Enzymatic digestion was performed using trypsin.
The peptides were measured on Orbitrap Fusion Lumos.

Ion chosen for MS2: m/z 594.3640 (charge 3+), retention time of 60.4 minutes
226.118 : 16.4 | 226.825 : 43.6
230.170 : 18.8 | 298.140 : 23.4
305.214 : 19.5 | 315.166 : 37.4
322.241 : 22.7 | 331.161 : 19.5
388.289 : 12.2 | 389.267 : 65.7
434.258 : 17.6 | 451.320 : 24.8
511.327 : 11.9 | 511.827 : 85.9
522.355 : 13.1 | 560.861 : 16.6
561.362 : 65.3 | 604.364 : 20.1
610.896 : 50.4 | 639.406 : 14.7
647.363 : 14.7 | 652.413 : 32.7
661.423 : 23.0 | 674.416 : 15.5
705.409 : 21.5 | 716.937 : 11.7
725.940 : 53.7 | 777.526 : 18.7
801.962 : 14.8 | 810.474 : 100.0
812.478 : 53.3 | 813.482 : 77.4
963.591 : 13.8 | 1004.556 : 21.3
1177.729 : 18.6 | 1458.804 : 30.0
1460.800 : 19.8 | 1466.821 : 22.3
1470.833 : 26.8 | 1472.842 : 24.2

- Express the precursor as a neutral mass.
  The neutral mass is 1780.070 Da, from (m/z − 1.00728) × 3.

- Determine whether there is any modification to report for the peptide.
  Yes, modified as follows: a TMTpro tag on the N-terminus and a TMTpro tag on K10.

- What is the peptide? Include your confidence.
  [+304.2071]-EGITIADAVK[+304.2071]R 99%

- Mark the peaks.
  305.214: whole tag, 389.267: y(4)++, 434.258: b(1), 604.364: b(3), 674.416: y(10)++, 705.409: b(4), 777.526: y(4), 963.591: y(6), 1004.556: b(7), 1177.729: y(8)

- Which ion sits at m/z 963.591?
  For m/z 963.591, the assignment is y(6): the last 6 residues (ADAVKR), charge 1+.

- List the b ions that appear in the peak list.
  b1, b3, b4 and b7.

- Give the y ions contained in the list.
  y4, y6, y8 and y10.

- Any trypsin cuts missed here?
  1, C-terminal to K10.